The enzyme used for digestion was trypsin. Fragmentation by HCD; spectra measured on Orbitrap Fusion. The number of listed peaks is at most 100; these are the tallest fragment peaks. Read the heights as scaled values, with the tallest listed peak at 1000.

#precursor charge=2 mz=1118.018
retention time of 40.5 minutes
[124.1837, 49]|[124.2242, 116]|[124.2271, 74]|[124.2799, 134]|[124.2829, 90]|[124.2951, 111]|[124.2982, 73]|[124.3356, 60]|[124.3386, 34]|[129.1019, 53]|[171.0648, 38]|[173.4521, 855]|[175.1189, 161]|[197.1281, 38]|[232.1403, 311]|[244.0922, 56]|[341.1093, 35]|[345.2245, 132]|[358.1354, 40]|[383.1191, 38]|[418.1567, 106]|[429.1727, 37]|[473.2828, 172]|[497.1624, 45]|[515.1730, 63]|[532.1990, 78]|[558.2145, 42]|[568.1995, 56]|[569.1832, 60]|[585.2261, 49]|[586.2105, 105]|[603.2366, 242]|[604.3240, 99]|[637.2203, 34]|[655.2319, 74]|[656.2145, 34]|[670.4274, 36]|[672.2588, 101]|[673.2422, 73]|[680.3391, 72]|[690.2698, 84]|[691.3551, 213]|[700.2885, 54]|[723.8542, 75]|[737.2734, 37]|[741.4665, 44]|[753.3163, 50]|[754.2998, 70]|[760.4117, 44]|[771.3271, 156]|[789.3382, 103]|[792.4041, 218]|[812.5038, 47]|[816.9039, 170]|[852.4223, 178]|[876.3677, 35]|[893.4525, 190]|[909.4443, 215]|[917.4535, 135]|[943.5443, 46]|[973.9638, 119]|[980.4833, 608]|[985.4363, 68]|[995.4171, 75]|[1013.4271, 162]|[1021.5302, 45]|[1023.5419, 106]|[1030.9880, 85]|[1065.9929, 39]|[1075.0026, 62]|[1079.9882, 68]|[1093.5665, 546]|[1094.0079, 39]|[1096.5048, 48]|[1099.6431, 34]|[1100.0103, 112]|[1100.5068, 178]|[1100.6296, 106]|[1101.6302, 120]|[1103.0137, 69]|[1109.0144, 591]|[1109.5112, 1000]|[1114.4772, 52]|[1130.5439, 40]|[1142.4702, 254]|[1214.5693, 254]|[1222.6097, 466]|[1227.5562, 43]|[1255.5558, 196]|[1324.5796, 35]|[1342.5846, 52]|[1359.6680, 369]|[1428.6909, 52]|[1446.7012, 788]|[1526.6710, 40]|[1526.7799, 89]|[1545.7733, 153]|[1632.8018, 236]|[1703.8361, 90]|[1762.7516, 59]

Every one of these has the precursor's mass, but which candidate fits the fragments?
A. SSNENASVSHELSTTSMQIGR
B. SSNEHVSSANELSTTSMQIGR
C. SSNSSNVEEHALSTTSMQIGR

The peptide is SSNENASVSHELSTTSMQIGR (A). Counting the matched b and y ions gives 34 for A, 20 for B and 16 for C.

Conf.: 0.99
Peak labels:
175.1189,y1
232.1403,y2
244.0922,internal-NE
345.2245,y3
358.1354,internal-NEN
418.1567,b4
429.1727,internal-NENA
473.2828,y4
515.1730,b5-NH3
532.1990,b5
585.2261,b6-H2O
586.2105,b6-NH3
603.2366,b6
604.3240,y5
672.2588,b7-H2O
673.2422,b7-NH3
680.3391,y12^2+
690.2698,b7
691.3551,y6
723.8542,y13^2+
771.3271,b8-H2O
789.3382,b8
792.4041,y7
816.9039,y15^2+
852.4223,y16^2+
876.3677,b9
893.4525,y8
909.4443,y17^2+
973.9638,y18^2+
980.4833,y9
985.4363,a10
995.4171,b10-H2O
1013.4271,b10
1030.9880,y19^2+
1065.9929,y20-NH3^2+
1093.5665,y10
1109.0144,precursor-H2O^2+
1109.5112,precursor-NH3^2+
1114.4772,a11
1142.4702,b11
1222.6097,y11
1227.5562,a12
1255.5558,b12
1324.5796,b13-H2O
1342.5846,b13
1359.6680,y12
1428.6909,y13-H2O
1446.7012,y13
1526.6710,b15-H2O
1545.7733,y14
1632.8018,y15
1703.8361,y16
1762.7516,b17